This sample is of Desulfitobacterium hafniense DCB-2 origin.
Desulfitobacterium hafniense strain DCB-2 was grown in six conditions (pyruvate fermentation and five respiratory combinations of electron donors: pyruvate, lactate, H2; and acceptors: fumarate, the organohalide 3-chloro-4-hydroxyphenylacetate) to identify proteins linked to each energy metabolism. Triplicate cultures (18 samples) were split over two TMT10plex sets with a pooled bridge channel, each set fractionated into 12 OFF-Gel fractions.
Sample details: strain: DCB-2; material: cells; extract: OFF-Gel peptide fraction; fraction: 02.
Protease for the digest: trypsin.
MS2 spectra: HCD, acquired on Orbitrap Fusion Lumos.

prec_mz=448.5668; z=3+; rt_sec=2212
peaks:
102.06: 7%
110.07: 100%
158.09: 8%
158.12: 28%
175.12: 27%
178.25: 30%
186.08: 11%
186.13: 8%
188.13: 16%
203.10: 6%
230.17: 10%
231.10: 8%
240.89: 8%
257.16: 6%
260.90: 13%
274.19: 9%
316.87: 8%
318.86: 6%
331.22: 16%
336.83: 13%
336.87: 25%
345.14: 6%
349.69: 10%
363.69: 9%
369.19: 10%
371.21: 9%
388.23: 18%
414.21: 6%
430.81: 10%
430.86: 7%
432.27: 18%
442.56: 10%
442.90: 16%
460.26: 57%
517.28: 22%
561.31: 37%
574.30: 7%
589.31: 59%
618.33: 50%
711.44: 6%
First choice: (tmt)-TEEHTENVR 0.99
Modifications: a TMT 6/10/11-plex tag on the N-terminus
Calculated mass: 1342.6680 Da
Cleavages seen: 8 of 8
Source protein: Polyamine aminopropyltransferase (speE, B8FZG7)
Position in protein: 6-14
Taxon: Desulfitobacterium hafniense
Neutral mass: 1342.679 Da
Specificity: one end was not made by the enzyme
Residues whose order the peaks leave open: none
Assignments: 102.06: imm. E, 110.07: imm. H, 158.09: y1-NH3, 175.12: y1, 203.10: internal-TE-CO, 230.17: intact tag, 231.10: internal-TE, 257.16: y2-NH3, 274.19: y2, 331.22: b1, 345.14: internal-TEN, 363.69: b4^2, 369.19: y6-H2O^2, 371.21: y3-NH3, 388.23: y3, 414.21: b5^2, 432.27: a2, 442.56: parent-H2O^3, 442.90: parent-H2O^3 13C, 460.26: b2, 517.28: y4, 561.31: a3, 589.31: b3, 618.33: y5